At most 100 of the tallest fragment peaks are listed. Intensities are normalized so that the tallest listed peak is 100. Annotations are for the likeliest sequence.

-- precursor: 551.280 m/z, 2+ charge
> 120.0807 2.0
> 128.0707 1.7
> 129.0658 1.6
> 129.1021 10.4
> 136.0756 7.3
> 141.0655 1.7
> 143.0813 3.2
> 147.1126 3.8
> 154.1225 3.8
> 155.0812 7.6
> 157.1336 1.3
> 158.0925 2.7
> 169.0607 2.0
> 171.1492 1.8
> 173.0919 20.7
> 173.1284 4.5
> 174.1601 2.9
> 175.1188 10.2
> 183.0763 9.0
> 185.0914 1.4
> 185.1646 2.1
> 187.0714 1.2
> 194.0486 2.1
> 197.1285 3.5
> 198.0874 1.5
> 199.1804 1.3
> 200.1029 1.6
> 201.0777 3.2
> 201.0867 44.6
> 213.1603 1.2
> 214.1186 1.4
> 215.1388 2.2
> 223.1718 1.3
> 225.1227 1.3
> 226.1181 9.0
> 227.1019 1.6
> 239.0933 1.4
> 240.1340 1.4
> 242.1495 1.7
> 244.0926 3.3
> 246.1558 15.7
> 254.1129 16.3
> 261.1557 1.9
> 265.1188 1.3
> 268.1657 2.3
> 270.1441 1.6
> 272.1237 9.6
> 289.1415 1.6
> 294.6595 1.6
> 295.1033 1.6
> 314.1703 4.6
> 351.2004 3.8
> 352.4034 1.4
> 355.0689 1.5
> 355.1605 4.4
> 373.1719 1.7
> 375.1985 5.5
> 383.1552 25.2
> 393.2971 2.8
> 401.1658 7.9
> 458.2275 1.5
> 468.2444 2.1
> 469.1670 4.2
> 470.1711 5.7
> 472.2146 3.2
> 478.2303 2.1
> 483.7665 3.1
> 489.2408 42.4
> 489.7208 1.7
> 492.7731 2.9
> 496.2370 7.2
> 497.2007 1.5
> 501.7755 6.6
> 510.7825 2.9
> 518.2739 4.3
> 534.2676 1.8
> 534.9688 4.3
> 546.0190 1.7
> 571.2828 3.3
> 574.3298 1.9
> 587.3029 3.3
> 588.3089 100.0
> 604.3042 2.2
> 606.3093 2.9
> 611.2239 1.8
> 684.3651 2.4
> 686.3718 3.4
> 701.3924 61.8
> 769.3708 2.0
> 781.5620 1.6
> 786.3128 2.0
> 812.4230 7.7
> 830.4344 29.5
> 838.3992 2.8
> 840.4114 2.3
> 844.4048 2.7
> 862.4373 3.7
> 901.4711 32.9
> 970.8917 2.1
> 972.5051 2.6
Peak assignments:
| m/z | ion |
|---|---|
| 175.12 | y1 |
| 246.16 | y2 |
| 375.20 | y3 |
| 489.24 | y4 |
| 588.31 | y5 |
| 294.66 | y5(2+) |
| 701.39 | y6 |
| 351.20 | y6(2+) |
| 830.43 | y7 |
| 901.47 | y8 |
| 972.51 | y9 |
| 201.09 | b2 |
| 272.12 | b3 |
| 401.17 | b4 |
| 158.09 | y1-NH3 |
| 472.21 | y4-NH3 |
| 571.28 | y5-NH3 |
| 684.37 | y6-NH3 |
| 812.42 | y7-H2O |
| 183.08 | b2-H2O |
| 254.11 | b3-H2O |
| 383.16 | b4-H2O |
| 496.24 | b5-H2O |
| 838.40 | b8-H2O |
| 173.09 | a2 |
| 373.17 | a4 |
| 143.08 | int. AA |
| 185.16 | int. IV-CO |
| 213.16 | int. IV |
| 214.12 | int. VN |
| 244.09 | int. NE |
| 314.17 | int. AEI |
Likeliest peptide: EAAEIVNEAR - 99%
Mods: none | Elemental formula: C45H76N14O18 | Cleavages seen: 9 of 9 | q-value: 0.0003 | Stretches of unproven order: none

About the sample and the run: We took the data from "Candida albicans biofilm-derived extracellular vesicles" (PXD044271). Sample origin: Candida albicans. Sample conditions: strain: SC5314; material: biofilm-derived extracellular vesicles; medium: RPMI 1640 with HEPES; time: 48 h biofilm growth. The peptides come from proteins digested with trypsin. Measurements were performed with Q Exactive HF as the instrument.